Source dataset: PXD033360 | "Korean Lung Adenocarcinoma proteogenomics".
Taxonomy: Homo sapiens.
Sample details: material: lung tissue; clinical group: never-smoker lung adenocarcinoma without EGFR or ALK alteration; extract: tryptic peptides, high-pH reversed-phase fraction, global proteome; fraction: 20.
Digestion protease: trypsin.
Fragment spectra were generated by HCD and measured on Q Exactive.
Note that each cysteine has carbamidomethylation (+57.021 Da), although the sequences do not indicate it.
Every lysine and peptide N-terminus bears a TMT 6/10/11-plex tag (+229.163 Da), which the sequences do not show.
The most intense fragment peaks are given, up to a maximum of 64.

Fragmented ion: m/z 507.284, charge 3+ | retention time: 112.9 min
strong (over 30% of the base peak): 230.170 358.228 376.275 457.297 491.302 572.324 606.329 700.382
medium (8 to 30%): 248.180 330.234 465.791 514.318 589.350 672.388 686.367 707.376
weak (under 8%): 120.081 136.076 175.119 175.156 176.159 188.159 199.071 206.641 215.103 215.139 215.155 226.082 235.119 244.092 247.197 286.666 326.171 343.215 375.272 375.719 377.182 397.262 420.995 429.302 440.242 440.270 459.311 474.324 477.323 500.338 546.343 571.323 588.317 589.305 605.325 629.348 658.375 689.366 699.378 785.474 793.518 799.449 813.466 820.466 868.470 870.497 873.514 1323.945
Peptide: QVDQLTN(deam)DK
Match confidence: near certain, 99%
Modified residues: deamidation on N7 | Theoretical neutral mass: 1518.8295 Da | Matched intensity: 75% | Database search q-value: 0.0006 | Protein match: Vimentin (VIM, P08670) | Taxon: Homo sapiens
Assigned peaks: internal-VD = 215.103, internal-LT = 215.139, intact tag = 230.170, internal-DQ = 244.092, a(1) = 330.234, b(1) = 358.228, y(1) = 376.275, a(2) = 429.302, b(2)-NH3 = 440.270, b(2) = 457.297, y(2) = 491.302, b(3) = 572.324, y(3)-H2O = 588.317, y(3)-NH3 = 589.305, y(3) = 606.329, a(4) = 672.388, y(4)-H2O = 689.366, b(4) = 700.382, y(4) = 707.376, a(5) = 785.474, b(5) = 813.466, y(5) = 820.466